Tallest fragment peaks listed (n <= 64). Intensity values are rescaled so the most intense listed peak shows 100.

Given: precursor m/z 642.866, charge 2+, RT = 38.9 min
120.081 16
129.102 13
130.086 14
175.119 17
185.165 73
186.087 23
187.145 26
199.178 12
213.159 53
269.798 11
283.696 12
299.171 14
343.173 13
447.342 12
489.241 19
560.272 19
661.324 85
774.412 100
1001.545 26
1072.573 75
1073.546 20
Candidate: LVANLITAAGADR - very high
PTMs: none
Formula: C55H97N17O18
Calculated mass: 1283.7197 Da
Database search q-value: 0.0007
Protein: Ribose-phosphate pyrophosphokinase (prs, Q181B3)
Residues: 115-127
Taxon: Clostridioides difficile
Stretches of unproven order: L1-V2, N4-L5, A9-D12
Interpreted peaks:
y8+	774.41
y7+	661.32
y11+	1072.57
a2+	185.17
b2+	213.16
y10+	1001.55
AN internal	186.09
y5+	489.24
y6+	560.27
y1+	175.12
ANL internal	299.17
y3-H2O+	343.17

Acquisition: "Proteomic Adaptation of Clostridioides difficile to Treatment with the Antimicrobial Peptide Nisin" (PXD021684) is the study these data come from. Biological source: Clostridioides difficile 630. Sample conditions: strain: 630Δerm; genotype: wild type; material: cells; medium: brain heart infusion; treatment: none (control, before nisin); time: 0 min; extract: membrane fraction; method: Q Exactive, top10 DDA. Proteins were cut into peptides with trypsin. The data were collected using HCD fragmentation.